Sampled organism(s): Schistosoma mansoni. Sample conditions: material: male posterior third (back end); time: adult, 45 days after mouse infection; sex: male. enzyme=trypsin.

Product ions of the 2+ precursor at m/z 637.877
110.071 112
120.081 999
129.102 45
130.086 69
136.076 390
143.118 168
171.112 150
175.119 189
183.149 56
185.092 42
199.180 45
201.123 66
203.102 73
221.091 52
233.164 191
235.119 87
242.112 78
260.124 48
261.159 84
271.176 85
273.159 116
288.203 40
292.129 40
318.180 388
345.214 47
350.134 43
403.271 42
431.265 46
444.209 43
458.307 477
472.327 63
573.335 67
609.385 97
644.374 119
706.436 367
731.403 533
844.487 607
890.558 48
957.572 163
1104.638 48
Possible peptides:
1. GLFIISADGIIR (99%)
Molecular formula: C59H99N15O16 | Theoretical neutral mass: 1273.7394 Da | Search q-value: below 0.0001 | Order taken from the database: G1-L2, G9-I10
Labelled peaks:
110.071 112 ?
120.081 999 F immonium
129.102 45 ?
130.086 69 ?
136.076 390 ?
143.118 168 a(2)
171.112 150 b(2)
175.119 189 y(1)
183.149 56 ?
185.092 42 ?
199.180 45 ?
201.123 66 IS internal
203.102 73 ?
221.091 52 ?
233.164 191 LF-28 internal
235.119 87 ?
242.112 78 ?
260.124 48 ?
261.159 84 LF internal
271.176 85 y(2)-17
273.159 116 ?
288.203 40 y(2)
292.129 40 ?
318.180 388 b(3)
345.214 47 ?
350.134 43 ?
403.271 42 a(4)
431.265 46 b(4)
444.209 43 ?
458.307 477 y(4)
472.327 63 ?
573.335 67 y(5)
609.385 97 ?
644.374 119 y(6)
706.436 367 ?
731.403 533 y(7)
844.487 607 y(8)
890.558 48 ?
957.572 163 y(9)
1104.638 48 y(10)